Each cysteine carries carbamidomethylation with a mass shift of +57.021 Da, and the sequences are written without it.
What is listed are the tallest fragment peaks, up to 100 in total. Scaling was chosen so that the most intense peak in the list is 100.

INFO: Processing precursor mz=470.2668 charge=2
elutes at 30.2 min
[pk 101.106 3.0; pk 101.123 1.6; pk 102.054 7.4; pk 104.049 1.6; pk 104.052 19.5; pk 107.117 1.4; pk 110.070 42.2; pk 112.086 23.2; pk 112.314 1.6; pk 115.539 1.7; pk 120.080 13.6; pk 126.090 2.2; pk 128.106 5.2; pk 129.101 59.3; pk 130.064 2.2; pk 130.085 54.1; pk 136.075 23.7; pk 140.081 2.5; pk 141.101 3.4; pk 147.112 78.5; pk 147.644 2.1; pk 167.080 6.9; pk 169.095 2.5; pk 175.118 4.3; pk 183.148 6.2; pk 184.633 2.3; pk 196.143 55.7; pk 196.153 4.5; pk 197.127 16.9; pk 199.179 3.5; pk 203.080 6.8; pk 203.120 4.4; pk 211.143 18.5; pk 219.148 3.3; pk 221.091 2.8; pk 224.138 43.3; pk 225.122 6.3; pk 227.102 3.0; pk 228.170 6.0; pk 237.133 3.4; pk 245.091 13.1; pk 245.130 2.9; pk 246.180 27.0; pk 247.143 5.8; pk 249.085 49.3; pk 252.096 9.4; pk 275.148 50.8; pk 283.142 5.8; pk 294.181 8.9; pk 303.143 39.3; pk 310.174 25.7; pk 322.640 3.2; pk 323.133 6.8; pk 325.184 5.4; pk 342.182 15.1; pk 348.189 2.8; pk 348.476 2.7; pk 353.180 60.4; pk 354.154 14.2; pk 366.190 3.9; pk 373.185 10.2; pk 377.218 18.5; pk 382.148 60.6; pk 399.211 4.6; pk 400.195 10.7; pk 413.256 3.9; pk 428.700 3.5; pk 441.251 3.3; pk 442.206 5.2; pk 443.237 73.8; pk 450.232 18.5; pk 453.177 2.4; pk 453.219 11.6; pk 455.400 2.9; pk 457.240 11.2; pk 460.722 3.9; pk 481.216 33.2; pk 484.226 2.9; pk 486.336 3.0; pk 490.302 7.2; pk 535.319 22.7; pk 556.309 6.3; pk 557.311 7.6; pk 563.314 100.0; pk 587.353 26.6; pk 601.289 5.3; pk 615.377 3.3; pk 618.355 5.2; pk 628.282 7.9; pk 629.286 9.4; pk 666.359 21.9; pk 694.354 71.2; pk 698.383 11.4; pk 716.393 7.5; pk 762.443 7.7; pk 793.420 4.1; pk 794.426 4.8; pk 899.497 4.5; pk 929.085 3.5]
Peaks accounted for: 147.11 y1 | 246.18 y2 | 377.22 y3 | 490.30 y4 | 587.35 y5 | 294.18 y5++ | 698.38 y6 | 353.18 b3 | 450.23 b4 | 563.31 b5 | 694.35 b6 | 793.42 b7 | 129.10 y1-H2O | 130.09 y1-NH3 | 228.17 y2-H2O | 224.14 b2-H2O | 225.12 b2-NH3 | 325.18 a3 | 535.32 a5 | 666.36 a6 | 342.18 internal PLM | 441.25 internal PLMV | 101.11 immonium K | 104.05 immonium M
Top hit: QLE[Dehydrated]PLMVK
Probability correct: 0.65
Next best: none of these [0.35]
Observed mass: 938.519 Da

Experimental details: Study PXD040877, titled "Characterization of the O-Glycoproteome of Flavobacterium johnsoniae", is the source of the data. Biological source: Flavobacterium johnsoniae UW101. The sample: strain: UW101; material: soluble fraction; extract: SDS-PAGE gel bands, trypsin digest. Proteolysis was carried out with trypsin. Instrument for these spectra: Orbitrap Fusion Lumos.